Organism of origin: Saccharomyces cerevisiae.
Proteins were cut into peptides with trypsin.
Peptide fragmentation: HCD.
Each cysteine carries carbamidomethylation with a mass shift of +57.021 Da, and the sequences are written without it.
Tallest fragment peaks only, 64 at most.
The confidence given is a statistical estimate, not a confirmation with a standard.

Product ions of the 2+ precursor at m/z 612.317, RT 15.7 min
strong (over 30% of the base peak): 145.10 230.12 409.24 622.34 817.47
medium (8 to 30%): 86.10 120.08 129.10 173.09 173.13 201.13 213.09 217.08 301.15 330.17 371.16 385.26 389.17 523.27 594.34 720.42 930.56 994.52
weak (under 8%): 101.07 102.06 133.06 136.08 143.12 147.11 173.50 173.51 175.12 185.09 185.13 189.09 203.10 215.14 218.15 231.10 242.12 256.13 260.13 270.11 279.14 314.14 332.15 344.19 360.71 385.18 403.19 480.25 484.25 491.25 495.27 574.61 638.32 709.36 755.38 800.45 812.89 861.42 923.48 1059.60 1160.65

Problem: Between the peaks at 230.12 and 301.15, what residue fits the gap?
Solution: Delta = 71.03; match: alanine (A) (residue mass 71.04).

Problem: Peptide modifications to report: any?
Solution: No, nothing to report.

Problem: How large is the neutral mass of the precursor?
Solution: It comes to 1222.619 Da, via (m/z − 1.00728) × 2.

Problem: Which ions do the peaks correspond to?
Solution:
  133.06 y(1)
  230.12 y(2)
  301.15 y(3)
  201.13 b(2)
  523.27 b(5)
  622.34 b(6)
  923.48 b(9)
  994.52 b(10)
  213.09 y(2)-NH3
  173.13 a(2)
  495.27 a(5)
  594.34 a(6)
  86.10 imm L/I
  101.07 imm Q
  120.08 imm F

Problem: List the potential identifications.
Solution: SIQGHVPGFAPN
Match confidence: 99%